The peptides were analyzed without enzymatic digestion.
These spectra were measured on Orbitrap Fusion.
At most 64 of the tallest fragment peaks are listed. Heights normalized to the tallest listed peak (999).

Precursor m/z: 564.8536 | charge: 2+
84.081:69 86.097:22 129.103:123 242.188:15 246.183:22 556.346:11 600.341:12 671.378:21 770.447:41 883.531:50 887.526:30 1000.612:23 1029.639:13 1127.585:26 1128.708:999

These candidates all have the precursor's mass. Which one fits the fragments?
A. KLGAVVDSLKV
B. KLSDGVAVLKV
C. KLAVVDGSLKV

Candidate B: KLSDGVAVLKV. b and y ions matched: 6 for A, 8 for B and 6 for C.

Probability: 99%
Peak assignments: {"1128.708": "parent", "84.081": "imm. K-NH3", "883.531": "b9", "770.447": "b8", "887.526": "y9", "1000.612": "y10", "246.183": "y2", "86.097": "imm. L/I", "671.378": "b7", "242.188": "b2", "600.341": "b6", "556.346": "parent-NH3++"}